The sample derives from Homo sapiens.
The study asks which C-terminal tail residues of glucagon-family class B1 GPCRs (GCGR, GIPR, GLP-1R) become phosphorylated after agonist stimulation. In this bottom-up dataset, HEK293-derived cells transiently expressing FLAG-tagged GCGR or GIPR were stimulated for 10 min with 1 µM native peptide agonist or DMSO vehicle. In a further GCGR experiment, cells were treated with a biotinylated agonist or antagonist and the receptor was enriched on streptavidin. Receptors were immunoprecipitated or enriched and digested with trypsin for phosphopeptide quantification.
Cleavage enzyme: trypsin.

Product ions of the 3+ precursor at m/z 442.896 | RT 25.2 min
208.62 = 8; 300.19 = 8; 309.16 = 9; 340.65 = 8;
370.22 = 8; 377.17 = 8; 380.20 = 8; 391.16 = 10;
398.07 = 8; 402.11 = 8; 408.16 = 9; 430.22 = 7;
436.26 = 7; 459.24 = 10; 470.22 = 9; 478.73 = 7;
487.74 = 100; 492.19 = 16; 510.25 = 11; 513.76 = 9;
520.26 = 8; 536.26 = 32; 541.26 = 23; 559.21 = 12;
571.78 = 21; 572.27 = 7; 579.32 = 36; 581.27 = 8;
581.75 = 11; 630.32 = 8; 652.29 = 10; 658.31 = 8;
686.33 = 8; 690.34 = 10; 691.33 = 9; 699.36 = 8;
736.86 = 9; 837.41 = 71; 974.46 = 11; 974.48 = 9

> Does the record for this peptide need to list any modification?
The answer is no.

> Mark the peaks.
{"487.74": "y7++", "837.41": "y6", "579.32": "y4", "536.26": "y8++", "571.78": "y9++", "478.73": "y7-H2O++"}

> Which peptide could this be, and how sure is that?
ALAPHEEYIQR
Match confidence: 99%

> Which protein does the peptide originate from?
Protein O-mannosyl-transferase TMTC3 (TMTC3, Q6ZXV5), residues 800 to 810.

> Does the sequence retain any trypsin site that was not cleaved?
There are none.

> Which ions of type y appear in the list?
y4, y6, y7, y8 and y9.